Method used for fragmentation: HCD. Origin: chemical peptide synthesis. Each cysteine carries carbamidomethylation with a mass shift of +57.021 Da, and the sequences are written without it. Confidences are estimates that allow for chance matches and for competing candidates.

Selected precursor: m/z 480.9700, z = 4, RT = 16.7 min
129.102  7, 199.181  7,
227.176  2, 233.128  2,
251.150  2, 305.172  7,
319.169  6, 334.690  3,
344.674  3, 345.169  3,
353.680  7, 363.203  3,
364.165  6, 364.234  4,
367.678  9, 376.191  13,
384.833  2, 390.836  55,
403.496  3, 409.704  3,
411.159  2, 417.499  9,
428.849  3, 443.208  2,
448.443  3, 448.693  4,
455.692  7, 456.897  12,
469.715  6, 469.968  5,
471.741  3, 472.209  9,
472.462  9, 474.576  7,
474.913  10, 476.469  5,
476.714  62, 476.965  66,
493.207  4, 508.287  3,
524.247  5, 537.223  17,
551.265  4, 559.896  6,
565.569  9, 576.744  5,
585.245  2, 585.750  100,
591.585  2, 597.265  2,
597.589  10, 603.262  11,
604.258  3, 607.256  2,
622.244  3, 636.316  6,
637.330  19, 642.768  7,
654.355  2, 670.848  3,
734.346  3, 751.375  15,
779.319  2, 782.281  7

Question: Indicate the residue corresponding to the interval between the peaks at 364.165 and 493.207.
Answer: The distance between the peaks is 129.042, which fits the residue mass of glutamate (E), 129.043.

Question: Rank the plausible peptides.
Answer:
- IIHSGENPYKCEECGK (0.99)

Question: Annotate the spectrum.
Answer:
mz,ion
585.750,y9(2+)
476.965,precursor-17(4+) M+1
476.714,precursor-17(4+)
390.836,y9(3+)
637.330,b6
537.223,y8(2+)
751.375,b7
376.191,b7(2+)
603.262,y15(3+)
565.569,y14(3+)
367.678,b7-17(2+)
782.281,y6
129.102,y1-18
642.768,y10(2+)
455.692,y7(2+)
199.181,a2
319.169,b6(2+)
364.165,y3
476.469,precursor-18(4+)
576.744,y9-18(2+)
364.234,b3
493.207,y4
428.849,y10(3+)
734.346,b7-17
622.244,y5
508.287,b5
779.319,y13(2+)
251.150,int(IH)
227.176,b2
411.159,int(HSGE)

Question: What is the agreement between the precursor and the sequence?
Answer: Compared with the calculated m/z (480.9699), the error amounts to +0.2 ppm.

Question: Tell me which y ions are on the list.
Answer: y3, y4, y5, y6, y7, y8, y9, y10, y13, y14 and y15.